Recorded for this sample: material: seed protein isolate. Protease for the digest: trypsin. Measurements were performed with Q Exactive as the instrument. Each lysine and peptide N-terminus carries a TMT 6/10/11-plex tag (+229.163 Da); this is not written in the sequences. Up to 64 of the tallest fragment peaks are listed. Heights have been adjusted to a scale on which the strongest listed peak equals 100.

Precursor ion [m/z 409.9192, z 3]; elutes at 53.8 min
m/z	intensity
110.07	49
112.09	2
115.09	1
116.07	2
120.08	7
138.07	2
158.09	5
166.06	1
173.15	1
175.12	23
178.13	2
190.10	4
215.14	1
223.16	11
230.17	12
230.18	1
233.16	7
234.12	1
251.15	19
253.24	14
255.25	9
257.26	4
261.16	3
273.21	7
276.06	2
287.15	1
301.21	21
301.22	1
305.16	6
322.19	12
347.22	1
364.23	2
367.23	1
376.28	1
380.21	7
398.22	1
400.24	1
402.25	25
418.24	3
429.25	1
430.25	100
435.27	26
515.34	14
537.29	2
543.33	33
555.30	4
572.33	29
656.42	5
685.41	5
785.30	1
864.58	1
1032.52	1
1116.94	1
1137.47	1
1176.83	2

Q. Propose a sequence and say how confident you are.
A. AEIIHLFR (secure, 99%)

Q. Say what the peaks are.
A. 110.07 [imm H]; 112.09 [imm R-NH3]; 120.08 [imm F]; 158.09 [y1-NH3]; 175.12 [y1]; 223.16 [internal-IH-CO]; 230.17 [intact tag]; 233.16 [internal-LF-CO]; 251.15 [internal-IH]; 261.16 [internal-LF]; 273.21 [a1]; 301.21 [b1]; 305.16 [y2-NH3]; 322.19 [y2]; 364.23 [internal-IIH]; 398.22 [internal-HLF]; 402.25 [a2]; 418.24 [y3-NH3]; 430.25 [b2]; 435.27 [y3]; 515.34 [a3]; 543.33 [b3]; 555.30 [y4-NH3]; 572.33 [y4]; 656.42 [b4]; 685.41 [y5]

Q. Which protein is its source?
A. Dolichyl-diphosphooligosaccharide--protein glycosyltransferase subunit 2 (KIW84_061480, A0A9D5A592, Pisum sativum), residues 574 to 581.

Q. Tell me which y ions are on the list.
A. y1, y2, y3, y4 and y5.

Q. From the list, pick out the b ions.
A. b1, b2, b3 and b4.

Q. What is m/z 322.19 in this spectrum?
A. At m/z 322.19 the ion is y2, which denotes the last 2 residues (FR), charge 1+.